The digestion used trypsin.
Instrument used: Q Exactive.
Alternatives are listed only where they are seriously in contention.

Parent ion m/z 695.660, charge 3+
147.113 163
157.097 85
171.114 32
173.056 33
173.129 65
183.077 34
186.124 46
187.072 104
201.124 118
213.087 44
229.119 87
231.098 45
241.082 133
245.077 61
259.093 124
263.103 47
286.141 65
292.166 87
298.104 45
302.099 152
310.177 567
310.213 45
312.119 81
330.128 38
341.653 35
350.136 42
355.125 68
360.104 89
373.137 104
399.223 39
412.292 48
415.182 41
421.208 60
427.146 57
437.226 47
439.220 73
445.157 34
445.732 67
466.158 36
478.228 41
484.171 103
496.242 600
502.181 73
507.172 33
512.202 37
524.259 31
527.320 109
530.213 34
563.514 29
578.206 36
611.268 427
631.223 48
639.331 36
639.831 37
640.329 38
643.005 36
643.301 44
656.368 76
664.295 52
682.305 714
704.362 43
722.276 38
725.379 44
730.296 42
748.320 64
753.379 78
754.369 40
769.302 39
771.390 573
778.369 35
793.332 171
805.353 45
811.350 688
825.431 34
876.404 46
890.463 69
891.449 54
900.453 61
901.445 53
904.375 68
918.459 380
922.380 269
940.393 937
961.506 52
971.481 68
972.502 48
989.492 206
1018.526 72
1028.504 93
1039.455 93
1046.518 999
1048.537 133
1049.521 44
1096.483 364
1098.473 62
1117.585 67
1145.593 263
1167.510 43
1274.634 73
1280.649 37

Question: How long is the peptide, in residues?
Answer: 19 amino acid residues.

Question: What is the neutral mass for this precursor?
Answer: Multiplying (m/z − 1.00728) by 3 gives a neutral mass of 2083.958 Da.

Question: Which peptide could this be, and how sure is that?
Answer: KLGLDEDFAGVEEADGEYK
Probability: 99%
Close rivals: none found

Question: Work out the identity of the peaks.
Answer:
147.113,y1
157.097,GV internal
171.114,LG internal
173.056,DG internal
187.072,AD internal
201.124,LD-CO internal
229.119,LD internal
231.098,EE-CO internal
241.082,EE-H2O internal
245.077,DE internal
259.093,EE internal
263.103,DF internal
286.141,GLD internal
292.166,y2-H2O
302.099,DGE internal
310.177,y2
312.119,EEA-H2O internal
330.128,EEA internal
341.653,y6++
350.136,GEY internal
360.104,DED internal
373.137,EADG internal
399.223,LGLD internal
412.292,b4
415.182,GLDE internal
421.208,y3-H2O
439.220,y3
445.157,EEAD internal
478.228,y4-H2O
496.242,y4
507.172,DEDF internal
527.320,b5
611.268,y5
639.331,b6-NH3
656.368,b6
664.295,y6-H2O
682.305,y6
753.379,b7-H2O
754.369,b7-NH3
771.390,b7
793.332,y7-H2O
811.350,y7
890.463,a8
900.453,b8-H2O
918.459,b8
940.393,y8
961.506,a9
971.481,b9-H2O
989.492,b9
1018.526,a10
1028.504,b10-H2O
1039.455,y9
1046.518,b10
1096.483,y10
1117.585,a11
1145.593,b11
1167.510,y11
1274.634,b12

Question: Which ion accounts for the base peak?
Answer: m/z 1046.518 is due to b10, that is, the first 10 residues (KLGLDEDFAG), charge 1+.

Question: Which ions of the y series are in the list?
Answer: y1, y2, y3, y4, y5, y6, y7, y8, y9, y10 and y11.

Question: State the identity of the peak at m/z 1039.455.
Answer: The peak at m/z 1039.455 is y9: the last 9 residues (VEEADGEYK), charge 1+.

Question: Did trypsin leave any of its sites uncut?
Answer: 1 (after K1).